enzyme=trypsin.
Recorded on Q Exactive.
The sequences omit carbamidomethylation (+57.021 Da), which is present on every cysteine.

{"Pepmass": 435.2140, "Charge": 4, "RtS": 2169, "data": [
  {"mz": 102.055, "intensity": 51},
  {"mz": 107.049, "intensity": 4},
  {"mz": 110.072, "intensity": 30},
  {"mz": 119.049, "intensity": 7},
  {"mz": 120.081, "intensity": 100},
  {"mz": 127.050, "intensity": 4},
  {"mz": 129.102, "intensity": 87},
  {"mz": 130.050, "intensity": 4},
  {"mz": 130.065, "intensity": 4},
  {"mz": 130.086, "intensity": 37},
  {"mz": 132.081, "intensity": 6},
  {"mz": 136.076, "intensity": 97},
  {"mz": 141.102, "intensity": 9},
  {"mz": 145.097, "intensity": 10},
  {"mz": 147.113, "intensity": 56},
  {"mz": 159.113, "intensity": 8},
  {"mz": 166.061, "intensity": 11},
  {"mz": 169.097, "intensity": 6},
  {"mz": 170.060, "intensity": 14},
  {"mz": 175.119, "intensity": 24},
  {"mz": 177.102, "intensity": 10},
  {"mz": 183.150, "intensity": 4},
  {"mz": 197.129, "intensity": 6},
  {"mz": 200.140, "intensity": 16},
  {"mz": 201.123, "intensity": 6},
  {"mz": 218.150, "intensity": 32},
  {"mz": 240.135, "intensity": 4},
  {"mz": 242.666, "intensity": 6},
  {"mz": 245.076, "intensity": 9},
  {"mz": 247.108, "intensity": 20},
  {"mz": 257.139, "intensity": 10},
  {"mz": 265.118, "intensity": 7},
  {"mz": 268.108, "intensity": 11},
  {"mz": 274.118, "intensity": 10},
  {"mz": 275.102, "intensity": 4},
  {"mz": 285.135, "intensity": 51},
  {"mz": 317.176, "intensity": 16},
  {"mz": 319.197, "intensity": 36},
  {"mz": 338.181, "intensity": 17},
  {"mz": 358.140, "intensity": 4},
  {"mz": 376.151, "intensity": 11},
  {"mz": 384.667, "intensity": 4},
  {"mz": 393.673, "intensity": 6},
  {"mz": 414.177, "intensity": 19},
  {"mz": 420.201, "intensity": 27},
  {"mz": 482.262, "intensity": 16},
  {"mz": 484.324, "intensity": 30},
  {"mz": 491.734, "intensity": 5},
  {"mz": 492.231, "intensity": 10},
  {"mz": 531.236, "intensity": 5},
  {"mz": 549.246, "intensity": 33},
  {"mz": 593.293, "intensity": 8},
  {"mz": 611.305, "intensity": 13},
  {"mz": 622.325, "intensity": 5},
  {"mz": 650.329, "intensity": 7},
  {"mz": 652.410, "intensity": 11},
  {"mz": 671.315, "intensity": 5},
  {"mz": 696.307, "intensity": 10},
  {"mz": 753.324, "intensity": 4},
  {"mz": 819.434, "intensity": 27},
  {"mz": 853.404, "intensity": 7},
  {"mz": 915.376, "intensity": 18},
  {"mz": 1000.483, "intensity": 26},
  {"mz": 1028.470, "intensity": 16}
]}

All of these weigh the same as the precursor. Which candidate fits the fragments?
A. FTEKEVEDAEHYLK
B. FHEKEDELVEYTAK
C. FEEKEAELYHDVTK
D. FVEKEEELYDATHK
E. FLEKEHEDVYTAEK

Candidate B: FHEKEDELVEYTAK.

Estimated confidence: confident
Annotated peaks: 102.06 is immonium E | 110.07 is immonium H | 120.08 is immonium F | 129.10 is y1-H2O | 130.09 is y1-NH3 | 136.08 is immonium Y | 147.11 is y1 | 200.14 is y2-H2O | 201.12 is y2-NH3 | 218.15 is y2 | 245.08 is internal ED | 247.11 is internal YT-H2O | 257.14 is a2 | 265.12 is internal YT | 285.14 is b2 | 319.20 is y3 | 384.67 is b6-H2O++ | 393.67 is b6++ | 414.18 is b3 | 482.26 is y4 | 593.29 is y5-H2O | 611.31 is y5 | 671.32 is b5 | 915.38 is b7 | 1028.47 is b8